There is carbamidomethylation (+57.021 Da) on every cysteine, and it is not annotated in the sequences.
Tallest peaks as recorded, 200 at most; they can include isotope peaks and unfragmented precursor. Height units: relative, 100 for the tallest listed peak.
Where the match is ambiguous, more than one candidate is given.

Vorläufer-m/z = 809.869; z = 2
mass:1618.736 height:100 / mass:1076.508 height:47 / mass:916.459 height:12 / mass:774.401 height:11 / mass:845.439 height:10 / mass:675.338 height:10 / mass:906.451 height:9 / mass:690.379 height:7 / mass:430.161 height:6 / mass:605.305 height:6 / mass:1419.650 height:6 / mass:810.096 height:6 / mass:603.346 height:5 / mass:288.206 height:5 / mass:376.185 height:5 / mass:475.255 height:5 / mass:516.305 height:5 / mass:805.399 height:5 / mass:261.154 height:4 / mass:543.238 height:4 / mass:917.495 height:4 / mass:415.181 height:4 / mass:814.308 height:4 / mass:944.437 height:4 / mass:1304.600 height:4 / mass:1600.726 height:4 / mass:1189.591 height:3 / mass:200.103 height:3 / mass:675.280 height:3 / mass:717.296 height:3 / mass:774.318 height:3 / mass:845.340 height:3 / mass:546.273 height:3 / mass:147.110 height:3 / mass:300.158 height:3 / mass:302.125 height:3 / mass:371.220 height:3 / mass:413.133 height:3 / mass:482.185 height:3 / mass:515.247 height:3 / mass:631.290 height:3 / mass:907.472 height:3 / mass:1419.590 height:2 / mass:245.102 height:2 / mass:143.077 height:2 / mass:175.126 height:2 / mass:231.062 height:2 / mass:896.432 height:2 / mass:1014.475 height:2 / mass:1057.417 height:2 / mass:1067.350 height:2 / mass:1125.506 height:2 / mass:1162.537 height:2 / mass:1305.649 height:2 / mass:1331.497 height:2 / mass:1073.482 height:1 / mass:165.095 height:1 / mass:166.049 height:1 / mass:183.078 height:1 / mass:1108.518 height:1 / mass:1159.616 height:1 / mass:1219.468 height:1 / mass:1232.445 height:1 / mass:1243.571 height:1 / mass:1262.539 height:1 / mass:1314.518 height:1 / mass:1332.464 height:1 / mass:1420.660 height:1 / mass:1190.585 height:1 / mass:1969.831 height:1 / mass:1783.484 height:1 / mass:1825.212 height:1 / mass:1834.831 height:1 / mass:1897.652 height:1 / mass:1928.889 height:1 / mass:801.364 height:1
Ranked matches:
* AQDDICAAVEAVDGGK (99%)
Modified residues: only the fixed ones; Share of listed intensity explained: 67%; Bond coverage: 12 of 15; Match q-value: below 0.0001; Neutral mass: 1617.723 Da; Residues the ladder does not order: A1-Q2, E10-A11
Fragment ions: 1618.736 -> precursor, 1076.508 -> y11, 916.459 -> y10, 774.401 -> y8, 845.439 -> y9, 675.338 -> y7, 430.161 -> b4, 1419.650 -> y14, 376.185 -> y4, 475.255 -> y5, 261.154 -> y3, 543.238 -> b5, 415.181 -> internal-EAVD, 1304.600 -> y13, 1189.591 -> y12, 200.103 -> b2, 774.318 -> b7, 845.340 -> b8, 147.110 -> y1, 300.158 -> internal-AVE, 413.133 -> b4-NH3, 515.247 -> a5, 183.078 -> b2-NH3, 1243.571 -> b12, 1420.660 -> y14+i, 1190.585 -> y12+i, 801.364 -> precursor-NH3^2

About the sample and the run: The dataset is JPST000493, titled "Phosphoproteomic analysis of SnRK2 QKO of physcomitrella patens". The sample: organism: Physcomitrella patens. The peptides result from digestion with trypsin. Tandem mass spectra were obtained on TripleTOF 5600.